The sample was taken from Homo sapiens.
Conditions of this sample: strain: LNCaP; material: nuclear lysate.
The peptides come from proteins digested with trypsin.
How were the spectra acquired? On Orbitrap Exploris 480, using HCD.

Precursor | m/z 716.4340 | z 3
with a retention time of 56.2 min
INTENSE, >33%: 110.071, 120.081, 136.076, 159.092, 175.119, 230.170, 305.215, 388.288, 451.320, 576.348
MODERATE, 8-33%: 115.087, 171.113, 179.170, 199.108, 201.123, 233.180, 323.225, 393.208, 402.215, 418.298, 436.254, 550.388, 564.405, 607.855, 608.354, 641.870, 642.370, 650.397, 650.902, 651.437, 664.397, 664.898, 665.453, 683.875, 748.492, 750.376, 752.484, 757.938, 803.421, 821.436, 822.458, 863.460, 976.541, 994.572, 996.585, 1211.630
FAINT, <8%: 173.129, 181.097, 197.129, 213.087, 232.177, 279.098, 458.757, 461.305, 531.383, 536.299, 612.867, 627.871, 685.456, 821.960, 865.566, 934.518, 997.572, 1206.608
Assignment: (tmtpro)-K(tmtpro)ALDDMISTLK(tmtpro)
Conf.: 99%
PTMs: a TMTpro tag on the N-terminus, a TMTpro tag on K1 and a TMTpro tag on K11
Calculated monoisotopic mass: 2146.2853 Da
Precursor error: -2.4 ppm
Protein match: T-complex protein 1 subunit gamma (CCT3, P49368)
Protein positions: 128-138
Labelled peaks: 305.215 = whole tag; 451.320 = y1; 564.405 = y2; 576.348 = b5^2; 641.870 = b6^2; 642.370 = b6^2 isotope; 665.453 = y3; 752.484 = y4; 865.566 = y5